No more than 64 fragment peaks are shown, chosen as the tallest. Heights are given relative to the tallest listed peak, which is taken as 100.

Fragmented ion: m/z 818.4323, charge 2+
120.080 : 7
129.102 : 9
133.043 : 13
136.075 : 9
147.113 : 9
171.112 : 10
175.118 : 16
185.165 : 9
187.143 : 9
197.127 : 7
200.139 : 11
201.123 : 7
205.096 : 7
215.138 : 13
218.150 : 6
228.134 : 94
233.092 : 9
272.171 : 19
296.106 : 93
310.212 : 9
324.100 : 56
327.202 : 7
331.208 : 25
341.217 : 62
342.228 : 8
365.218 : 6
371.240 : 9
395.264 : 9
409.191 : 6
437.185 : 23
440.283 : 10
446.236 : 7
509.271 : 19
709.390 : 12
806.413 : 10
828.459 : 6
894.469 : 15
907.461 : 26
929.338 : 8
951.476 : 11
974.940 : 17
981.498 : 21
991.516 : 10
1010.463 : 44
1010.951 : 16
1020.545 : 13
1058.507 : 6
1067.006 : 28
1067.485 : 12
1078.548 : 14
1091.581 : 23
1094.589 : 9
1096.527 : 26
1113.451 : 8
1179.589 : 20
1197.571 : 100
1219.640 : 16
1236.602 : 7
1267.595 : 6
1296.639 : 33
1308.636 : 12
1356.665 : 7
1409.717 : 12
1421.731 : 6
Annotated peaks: y1 +R (175.118), y2 +P (272.171), y3 +V (371.240), y7 (828.459), y8 +Y (991.516), y9 +S (1078.548), y10 +T (1179.589), y11 +E (1308.636), y12 +L (1421.731), b2 +IT (215.138), b2-H2O (197.127), b3-H2O (310.212), a2 (187.143), immonium Y (136.075)
Assignment: ITLETSYDQTIVPR (fairly high)
Elemental formula: C72H118N18O25
Calculated monoisotopic mass: 1634.8516 Da
Precursor mass error: -0.9 ppm
Bond coverage: 9 of 13
Measured neutral mass: 1634.850 Da
Residues the ladder does not order: I1-T2, D8-I11
Further peaks fit a co-eluting peptide: C(cam)YIAC(cam)EDTSHQAITNFVDGVR (3+, m/z 819.37): b2 (324.100), y3 (331.208), b3 (437.185), y4 (446.236), y7 (806.413), y8 (907.461), y9 (1020.545), y10 (1091.581), y11 (1219.640)

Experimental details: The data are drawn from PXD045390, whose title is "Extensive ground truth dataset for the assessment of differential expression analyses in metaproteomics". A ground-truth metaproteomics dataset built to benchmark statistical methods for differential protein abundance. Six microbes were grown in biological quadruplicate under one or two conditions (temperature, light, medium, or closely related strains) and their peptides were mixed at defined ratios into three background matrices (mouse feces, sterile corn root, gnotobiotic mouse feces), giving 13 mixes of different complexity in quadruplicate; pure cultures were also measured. Digestion was done with trypsin. Fragmentation was carried out by HCD, with Orbitrap Exploris 480 as the instrument.